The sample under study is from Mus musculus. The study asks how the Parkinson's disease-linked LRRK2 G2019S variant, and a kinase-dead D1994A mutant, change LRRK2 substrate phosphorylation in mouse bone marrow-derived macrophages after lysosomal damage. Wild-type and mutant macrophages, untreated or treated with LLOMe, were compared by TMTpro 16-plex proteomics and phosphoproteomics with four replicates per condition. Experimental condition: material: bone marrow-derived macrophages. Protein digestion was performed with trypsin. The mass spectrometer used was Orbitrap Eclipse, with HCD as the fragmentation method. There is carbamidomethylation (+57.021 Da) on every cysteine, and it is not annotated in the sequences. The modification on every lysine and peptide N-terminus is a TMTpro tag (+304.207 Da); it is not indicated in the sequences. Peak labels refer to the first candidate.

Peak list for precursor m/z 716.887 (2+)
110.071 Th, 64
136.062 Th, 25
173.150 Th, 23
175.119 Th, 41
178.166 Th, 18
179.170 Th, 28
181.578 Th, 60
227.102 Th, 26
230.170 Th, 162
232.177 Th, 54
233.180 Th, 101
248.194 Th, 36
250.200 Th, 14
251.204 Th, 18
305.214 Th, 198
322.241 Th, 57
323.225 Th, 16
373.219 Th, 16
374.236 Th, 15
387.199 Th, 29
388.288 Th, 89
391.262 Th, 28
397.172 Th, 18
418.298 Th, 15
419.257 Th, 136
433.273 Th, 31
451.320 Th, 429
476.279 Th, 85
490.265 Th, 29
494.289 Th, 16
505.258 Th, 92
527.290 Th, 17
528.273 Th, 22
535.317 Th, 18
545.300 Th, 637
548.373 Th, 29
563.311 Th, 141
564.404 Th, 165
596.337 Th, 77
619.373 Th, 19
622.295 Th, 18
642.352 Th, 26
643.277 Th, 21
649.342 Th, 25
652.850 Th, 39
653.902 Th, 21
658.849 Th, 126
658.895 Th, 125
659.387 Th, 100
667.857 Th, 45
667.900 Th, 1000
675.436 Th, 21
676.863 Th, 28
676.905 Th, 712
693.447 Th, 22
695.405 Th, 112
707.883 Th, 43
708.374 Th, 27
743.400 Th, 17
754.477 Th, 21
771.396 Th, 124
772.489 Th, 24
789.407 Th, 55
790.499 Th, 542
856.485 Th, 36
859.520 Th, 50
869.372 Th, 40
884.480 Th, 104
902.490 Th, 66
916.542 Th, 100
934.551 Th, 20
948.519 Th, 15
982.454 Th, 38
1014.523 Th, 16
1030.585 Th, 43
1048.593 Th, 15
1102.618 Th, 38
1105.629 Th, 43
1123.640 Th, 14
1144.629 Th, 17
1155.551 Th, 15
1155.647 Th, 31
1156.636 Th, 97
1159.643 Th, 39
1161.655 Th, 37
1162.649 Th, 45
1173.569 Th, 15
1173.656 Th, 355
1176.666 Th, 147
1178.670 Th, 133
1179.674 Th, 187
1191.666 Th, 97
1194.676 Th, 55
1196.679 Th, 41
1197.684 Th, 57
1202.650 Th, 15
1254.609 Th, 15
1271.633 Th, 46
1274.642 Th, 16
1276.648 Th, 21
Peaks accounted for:
  451.320 y1
  564.404 y2
  693.447 y3
  790.499 y4
  1014.523 y6
  419.257 b1
  476.279 b2
  643.277 b3
  869.372 b5
  982.454 b6
  675.436 y3-H2O
  772.489 y4-H2O
  859.520 y5-H3PO4
  916.542 y6-H3PO4
  545.300 b3-H3PO4
  642.352 b4-H3PO4
  771.396 b5-H3PO4
  884.480 b6-H3PO4
  391.262 a1
  667.900 p-H3PO4^2
  707.883 p-H2O^2
  708.374 p-NH3^2
  227.102 internal PE
  305.214 whole tag
Ranked matches:
1. NGS(+79.97)PEIK | 0.99
Modified residues: phosphorylation on S3; Calculated monoisotopic mass: 1431.7620 Da; Matched intensity: 46%; Bond coverage: 6 of 6; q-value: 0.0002; Protein: Histone-lysine N-methyltransferase NSD2 (Nsd2, Q8BVE8); Residues: 119-125; Taxon: Mus musculus; Precursor neutral mass: 1431.759 Da; Residues the ladder does not order: none